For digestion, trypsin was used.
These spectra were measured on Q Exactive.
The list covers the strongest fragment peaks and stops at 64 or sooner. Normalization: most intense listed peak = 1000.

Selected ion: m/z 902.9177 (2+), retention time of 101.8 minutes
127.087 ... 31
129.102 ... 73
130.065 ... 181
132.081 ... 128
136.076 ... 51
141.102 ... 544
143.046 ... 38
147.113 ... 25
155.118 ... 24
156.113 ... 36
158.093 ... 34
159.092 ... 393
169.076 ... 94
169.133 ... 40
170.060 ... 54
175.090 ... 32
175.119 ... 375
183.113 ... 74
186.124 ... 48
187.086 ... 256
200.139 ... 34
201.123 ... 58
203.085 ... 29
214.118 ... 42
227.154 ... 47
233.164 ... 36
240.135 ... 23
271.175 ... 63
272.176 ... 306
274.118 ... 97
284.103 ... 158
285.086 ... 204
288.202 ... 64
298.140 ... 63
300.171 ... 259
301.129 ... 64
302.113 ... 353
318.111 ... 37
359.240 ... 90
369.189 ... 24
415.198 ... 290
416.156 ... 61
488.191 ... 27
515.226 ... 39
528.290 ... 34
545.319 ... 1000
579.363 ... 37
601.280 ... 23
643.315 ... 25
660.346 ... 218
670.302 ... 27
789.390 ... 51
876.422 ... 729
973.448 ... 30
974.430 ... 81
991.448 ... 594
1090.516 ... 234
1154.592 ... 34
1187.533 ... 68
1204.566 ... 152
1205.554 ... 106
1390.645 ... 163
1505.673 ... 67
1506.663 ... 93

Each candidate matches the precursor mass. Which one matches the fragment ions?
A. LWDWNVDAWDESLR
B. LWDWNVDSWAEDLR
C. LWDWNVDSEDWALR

Chosen: C (LWDWNVDSEDWALR).

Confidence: high
Peak assignments:
158.093: y1-NH3
159.092: immonium W
175.119: y1
186.124: internal NV-CO
214.118: internal NV
271.175: y2-NH3
272.176: a2
274.118: internal WD-CO
288.202: y2
300.171: b2
301.129: internal WN
302.113: internal WD
359.240: y3
415.198: b3
416.156: internal DWN
488.191: internal WDW
515.226: internal DWNV
528.290: y4-NH3
545.319: y4
601.280: b4
643.315: y5-NH3
660.346: y5
789.390: y6
876.422: y7
974.430: y8-NH3
991.448: y8
1090.516: y9
1187.533: y10-NH3
1204.566: y10
1390.645: y11
1505.673: y12